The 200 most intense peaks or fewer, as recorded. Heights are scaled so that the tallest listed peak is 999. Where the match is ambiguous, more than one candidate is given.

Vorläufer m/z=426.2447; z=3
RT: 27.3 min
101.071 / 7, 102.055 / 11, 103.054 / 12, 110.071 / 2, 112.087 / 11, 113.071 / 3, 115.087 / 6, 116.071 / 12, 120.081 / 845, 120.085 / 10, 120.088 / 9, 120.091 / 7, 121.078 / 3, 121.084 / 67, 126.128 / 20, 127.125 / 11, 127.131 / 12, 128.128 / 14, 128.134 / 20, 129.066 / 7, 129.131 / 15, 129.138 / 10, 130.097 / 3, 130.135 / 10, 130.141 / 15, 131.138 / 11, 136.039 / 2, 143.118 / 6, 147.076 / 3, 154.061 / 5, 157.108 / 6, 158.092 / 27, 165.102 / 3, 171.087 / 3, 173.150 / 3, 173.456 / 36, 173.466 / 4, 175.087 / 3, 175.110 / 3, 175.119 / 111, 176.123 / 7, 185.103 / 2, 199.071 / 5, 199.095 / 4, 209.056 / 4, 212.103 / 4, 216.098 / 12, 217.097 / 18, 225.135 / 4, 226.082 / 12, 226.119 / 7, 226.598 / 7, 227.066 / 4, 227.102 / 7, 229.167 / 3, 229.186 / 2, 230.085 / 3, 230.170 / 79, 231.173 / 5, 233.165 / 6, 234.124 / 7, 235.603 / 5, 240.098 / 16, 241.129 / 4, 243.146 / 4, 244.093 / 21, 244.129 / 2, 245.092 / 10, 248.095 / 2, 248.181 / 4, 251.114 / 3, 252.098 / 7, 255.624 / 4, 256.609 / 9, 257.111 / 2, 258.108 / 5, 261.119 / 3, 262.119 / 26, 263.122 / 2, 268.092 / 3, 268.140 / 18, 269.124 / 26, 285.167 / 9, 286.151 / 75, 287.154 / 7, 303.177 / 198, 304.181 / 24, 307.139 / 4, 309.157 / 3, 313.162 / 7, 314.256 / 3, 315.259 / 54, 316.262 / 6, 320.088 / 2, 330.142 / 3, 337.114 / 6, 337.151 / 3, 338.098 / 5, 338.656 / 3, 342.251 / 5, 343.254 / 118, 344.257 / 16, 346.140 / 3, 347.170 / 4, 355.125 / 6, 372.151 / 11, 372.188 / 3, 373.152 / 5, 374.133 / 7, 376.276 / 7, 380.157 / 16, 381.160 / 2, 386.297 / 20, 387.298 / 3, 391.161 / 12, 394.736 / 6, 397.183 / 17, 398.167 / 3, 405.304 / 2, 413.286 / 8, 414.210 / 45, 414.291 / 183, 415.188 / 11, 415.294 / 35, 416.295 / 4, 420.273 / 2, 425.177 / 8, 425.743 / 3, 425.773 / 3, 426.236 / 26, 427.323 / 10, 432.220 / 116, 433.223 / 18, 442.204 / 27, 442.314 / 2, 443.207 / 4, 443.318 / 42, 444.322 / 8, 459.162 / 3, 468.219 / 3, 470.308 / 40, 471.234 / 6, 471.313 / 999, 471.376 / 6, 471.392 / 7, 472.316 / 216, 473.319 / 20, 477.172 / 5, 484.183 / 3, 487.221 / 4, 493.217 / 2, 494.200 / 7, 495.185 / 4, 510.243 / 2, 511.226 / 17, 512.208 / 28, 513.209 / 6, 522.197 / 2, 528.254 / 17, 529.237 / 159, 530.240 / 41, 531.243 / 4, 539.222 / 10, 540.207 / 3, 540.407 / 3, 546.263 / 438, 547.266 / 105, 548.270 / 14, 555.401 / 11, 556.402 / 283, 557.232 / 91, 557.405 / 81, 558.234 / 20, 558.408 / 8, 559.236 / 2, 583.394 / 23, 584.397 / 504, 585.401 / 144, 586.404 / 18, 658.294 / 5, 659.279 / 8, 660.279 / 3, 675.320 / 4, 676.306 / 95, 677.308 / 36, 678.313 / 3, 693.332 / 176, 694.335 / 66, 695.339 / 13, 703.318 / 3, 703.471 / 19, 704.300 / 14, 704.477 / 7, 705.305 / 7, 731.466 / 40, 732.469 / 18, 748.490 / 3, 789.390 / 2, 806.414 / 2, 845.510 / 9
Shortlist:
1) (tmt)-LAGLFNEQR: 0.99
Mods: a TMT 6/10/11-plex tag on the N-terminus
Chemical formula: C54[13C]4H94N15[15N]O16
Error: -1.2 ppm
Matched intensity: 86%
Organism: Homo sapiens
Neutral mass: 1275.712 Da
Residues whose order the peaks leave open: none
Explained peaks: y1 at 175.12, y2 at 303.18, y3 at 432.22, y4 at 546.26, y5 at 693.33, y5 2+ at 347.17, y6 at 806.41, b1 at 343.25, b2 at 414.29, b3 at 471.31, b4 at 584.40, b5 at 731.47, b6 at 845.51, y1-H2O at 157.11, y1-NH3 at 158.09, y2-H2O at 285.17, y2-NH3 at 286.15, y3-H2O at 414.21, y4-H2O at 528.25, y4-NH3 at 529.24, y5-H2O at 675.32, y5-NH3 at 676.31, y5-NH3 2+ at 338.66, y6-NH3 at 789.39, a1 at 315.26, a2 at 386.30, a3 at 443.32, a4 at 556.40, a5 at 703.47, internal AG at 129.07, internal NE-CO at 216.10, internal NE-H2O at 226.08, internal FN-CO at 234.12, internal EQ-H2O at 240.10, internal NE at 244.09, internal EQ at 258.11, internal FN at 262.12, internal NEQ at 372.15, internal FNE-H2O at 373.15, internal FNE at 391.16, immonium Q at 101.07, immonium E at 102.06, immonium R-NH3 at 112.09, immonium F at 120.08, cleaved tag at 230.17, tag reporter at 126.13, tag reporter at 127.13, tag reporter at 127.13, tag reporter at 128.13, tag reporter at 128.13, tag reporter at 129.13, tag reporter at 129.14, tag reporter at 130.14, tag reporter at 130.14, tag reporter at 131.14, y1 isotope at 176.12, cleaved tag isotope at 231.17, internal FN isotope at 263.12, y2-NH3 isotope at 287.15, y2 isotope at 304.18, a1 isotope at 316.26, b1 isotope at 344.26, a2 isotope at 387.30, b2 isotope at 415.29, b2 2nd isotope at 416.30, y3 isotope at 433.22, a3 isotope at 444.32, b3 isotope at 472.32, b3 2nd isotope at 473.32, y4-NH3 isotope at 530.24, y4-NH3 2nd isotope at 531.24, y4 isotope at 547.27, y4 2nd isotope at 548.27, a4 isotope at 557.41, a4 2nd isotope at 558.41, b4 isotope at 585.40, b4 2nd isotope at 586.40, y5-NH3 isotope at 677.31, y5-NH3 2nd isotope at 678.31, y5 isotope at 694.34, y5 2nd isotope at 695.34, a5 isotope at 704.48, b5 isotope at 732.47

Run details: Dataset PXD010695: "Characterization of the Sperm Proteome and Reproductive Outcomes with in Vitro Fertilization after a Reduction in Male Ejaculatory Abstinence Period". Material from Homo sapiens was analysed. Experimental condition: material: sperm from semen; clinical group: normal. The protein sample was treated with trypsin for digestion. Setup: Orbitrap Fusion, HCD.